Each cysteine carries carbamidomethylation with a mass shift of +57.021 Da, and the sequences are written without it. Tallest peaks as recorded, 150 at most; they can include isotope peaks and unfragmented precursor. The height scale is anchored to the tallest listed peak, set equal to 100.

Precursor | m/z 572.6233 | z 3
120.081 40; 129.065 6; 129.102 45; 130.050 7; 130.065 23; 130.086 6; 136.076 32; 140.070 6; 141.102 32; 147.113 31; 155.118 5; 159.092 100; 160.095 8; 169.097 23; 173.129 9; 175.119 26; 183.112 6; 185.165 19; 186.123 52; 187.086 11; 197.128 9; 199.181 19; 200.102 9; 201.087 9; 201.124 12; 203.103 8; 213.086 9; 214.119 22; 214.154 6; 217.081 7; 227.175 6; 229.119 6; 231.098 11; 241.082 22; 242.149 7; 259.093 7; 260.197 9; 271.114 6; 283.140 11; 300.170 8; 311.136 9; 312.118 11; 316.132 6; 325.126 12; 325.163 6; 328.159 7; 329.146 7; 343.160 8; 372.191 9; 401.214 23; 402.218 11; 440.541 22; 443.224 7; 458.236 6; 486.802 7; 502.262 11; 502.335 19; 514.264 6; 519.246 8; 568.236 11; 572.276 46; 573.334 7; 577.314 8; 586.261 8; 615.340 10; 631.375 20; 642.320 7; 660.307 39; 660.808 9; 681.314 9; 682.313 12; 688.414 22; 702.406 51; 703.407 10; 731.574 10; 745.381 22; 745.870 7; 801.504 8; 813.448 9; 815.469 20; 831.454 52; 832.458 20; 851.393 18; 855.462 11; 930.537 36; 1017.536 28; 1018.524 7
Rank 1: EEAQQLWEAEK(gg)IK - high
Modifications: a diglycine remnant of ubiquitin on K11; Theoretical neutral mass: 1714.8526 Da; Share of listed intensity explained: 37%; Precursor neutral mass: 1714.848 Da; Order not shown by the fragments: A3-L6
Fragment matches: 129.10 [y1-H2O], 130.09 [y1-NH3], 147.11 [y1], 159.09 [immonium W], 160.10 [immonium W 13C], 231.10 [a2], 241.08 [b2-H2O], 259.09 [b2], 260.20 [y2], 311.14 [internal-EAQ-H2O], 312.12 [b3-H2O], 328.16 [internal-AQQ], 329.15 [internal-EAQ], 443.22 [internal-AEK(gg)], 502.34 [y3], 568.24 [b5-H2O], 631.38 [y4], 681.31 [b6-H2O], 682.31 [b6-NH3], 702.41 [y5], 703.41 [y5 13C], 813.45 [y6-H2O], 831.45 [y6], 832.46 [y6 13C], 1017.54 [y7]

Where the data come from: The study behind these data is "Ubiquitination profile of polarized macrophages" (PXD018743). Species of origin: Mus musculus. Conditions of this sample: material: macrophages; treatment: lipopolysaccharide; extract: K-ε-GG ubiquitin remnant peptide enrichment. For digestion, trypsin was used. Spectra were recorded on Q Exactive using HCD fragmentation.